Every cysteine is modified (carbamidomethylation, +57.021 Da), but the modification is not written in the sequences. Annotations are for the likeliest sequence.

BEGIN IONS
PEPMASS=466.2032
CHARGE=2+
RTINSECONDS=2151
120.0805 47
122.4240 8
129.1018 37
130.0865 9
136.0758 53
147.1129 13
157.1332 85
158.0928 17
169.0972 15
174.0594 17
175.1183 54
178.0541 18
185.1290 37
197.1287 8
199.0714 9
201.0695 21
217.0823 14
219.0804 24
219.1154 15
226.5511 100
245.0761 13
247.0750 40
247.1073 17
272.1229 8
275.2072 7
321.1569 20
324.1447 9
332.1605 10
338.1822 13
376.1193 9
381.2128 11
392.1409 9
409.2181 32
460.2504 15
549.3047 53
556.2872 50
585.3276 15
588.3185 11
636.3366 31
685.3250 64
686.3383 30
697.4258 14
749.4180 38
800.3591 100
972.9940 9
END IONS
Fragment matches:
- y1 +R, 175.12
- y2 +Y, 338.18
- y3 +A, 409.22
- y4 +F, 556.29
- y5 +E, 685.33
- y6 +D, 800.36
- b2 +MD, 247.08
- b3 +E, 376.12
- y1-NH3, 158.09
- y2-NH3, 321.16
- a2, 219.08
- int(DE-CO), 217.08
- int(DE), 245.08
- Imm-F, 120.08
- Imm-Y, 136.08
Proposed peptide: MDEFAYR (0.99)
Modifications: none | Calculated monoisotopic mass: 930.3906 Da | Precursor error: +1.4 ppm | Cleavages seen: 6 of 6 | Protein: Uncharacterized protein (FOMPIDRAFT_100795, S8DSN1) | Residues: 379-385 | Measured neutral mass: 930.392 Da | Residues whose order the peaks leave open: none

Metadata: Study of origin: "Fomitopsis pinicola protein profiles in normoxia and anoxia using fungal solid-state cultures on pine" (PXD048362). Taxonomy: Fomitopsis pinicola. Proteolysis: trypsin. Tandem mass spectra were obtained on Orbitrap Exploris 480.